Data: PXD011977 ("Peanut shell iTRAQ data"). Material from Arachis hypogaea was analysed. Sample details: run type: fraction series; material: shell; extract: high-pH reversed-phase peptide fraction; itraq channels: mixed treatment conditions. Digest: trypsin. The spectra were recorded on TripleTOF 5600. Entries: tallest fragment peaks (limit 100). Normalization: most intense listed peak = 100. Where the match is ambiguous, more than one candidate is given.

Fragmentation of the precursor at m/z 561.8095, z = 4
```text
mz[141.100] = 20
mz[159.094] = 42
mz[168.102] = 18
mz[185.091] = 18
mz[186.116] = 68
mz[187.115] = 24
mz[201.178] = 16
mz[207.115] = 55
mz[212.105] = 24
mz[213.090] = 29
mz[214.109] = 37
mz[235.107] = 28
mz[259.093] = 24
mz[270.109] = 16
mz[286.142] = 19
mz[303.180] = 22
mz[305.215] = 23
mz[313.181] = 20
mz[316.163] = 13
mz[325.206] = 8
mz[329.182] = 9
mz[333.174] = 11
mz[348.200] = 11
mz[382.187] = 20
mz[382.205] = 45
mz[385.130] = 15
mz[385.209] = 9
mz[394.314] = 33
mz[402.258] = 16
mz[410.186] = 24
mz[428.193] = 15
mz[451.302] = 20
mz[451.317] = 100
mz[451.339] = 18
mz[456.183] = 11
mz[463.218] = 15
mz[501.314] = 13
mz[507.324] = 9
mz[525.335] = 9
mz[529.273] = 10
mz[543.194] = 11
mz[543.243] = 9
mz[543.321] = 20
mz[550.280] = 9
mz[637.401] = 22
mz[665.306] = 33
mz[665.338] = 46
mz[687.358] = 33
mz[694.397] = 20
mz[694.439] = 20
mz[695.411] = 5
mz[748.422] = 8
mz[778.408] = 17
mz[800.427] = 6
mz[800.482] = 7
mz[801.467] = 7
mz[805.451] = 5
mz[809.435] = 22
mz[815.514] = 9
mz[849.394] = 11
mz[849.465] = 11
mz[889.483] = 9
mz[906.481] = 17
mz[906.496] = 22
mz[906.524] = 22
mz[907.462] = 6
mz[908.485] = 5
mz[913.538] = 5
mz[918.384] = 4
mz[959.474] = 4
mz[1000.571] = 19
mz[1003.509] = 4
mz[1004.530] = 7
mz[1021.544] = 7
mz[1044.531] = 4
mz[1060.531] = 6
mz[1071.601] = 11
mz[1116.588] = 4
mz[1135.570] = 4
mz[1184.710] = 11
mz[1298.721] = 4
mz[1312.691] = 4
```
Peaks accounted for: 303.180 = y3 | 501.314 = y5 | 913.538 = y9 | 1000.571 = y10 | 1071.601 = y11 | 1184.710 = y12 | 1298.721 = y13 | 665.306 = b3 | 778.408 = b4 | 1060.531 = b7
Sequences that fit:
1. (itraq8)-MNDIAPNLASLIGEVVGAR, 90%
Chemical formula: C90[13C]7H166N27[15N]O30S
Intensity explained: 10%
Cleavages seen: 9 of 18
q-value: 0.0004
Neutral mass: 2243.209 Da